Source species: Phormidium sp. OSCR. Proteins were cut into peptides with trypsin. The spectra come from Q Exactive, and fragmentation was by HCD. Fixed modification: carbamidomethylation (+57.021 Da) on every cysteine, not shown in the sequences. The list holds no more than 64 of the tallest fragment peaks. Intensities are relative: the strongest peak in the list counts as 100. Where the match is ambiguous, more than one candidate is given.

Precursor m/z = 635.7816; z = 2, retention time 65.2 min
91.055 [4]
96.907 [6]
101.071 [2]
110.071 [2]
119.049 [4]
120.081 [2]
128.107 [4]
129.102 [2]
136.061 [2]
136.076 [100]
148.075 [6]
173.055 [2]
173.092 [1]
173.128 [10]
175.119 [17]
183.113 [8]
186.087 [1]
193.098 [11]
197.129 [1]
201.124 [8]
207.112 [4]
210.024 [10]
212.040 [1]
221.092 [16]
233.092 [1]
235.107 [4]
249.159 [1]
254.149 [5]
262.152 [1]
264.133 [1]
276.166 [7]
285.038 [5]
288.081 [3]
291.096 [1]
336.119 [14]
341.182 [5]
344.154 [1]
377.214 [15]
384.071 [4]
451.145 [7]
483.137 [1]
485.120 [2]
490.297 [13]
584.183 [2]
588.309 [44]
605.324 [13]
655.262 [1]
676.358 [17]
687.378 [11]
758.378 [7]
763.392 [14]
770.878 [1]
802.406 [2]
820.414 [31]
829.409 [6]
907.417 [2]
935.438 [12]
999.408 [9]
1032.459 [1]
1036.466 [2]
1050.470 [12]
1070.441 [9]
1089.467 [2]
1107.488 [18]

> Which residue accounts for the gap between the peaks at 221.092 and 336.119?
The gap is 115.027, which matches aspartate (D), residue mass 115.027.

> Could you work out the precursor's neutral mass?
A neutral mass of 1269.549 Da follows from (m/z − 1.00728) × 2.

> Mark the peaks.
136.076	immonium Y
173.055	int(GD)
175.119	y1
193.098	a2
221.092	b2
276.166	y2
288.081	int(GDD)
336.119	b3
377.214	y3
451.145	b4
490.297	y4
605.324	y5
676.358	y6
763.392	y7
802.406	y8-H2O
820.414	y8
935.438	y9
1032.459	y10-H2O
1050.470	y10
1107.488	y11

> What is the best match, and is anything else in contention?
YGDDGSADITTR
Probability: 0.99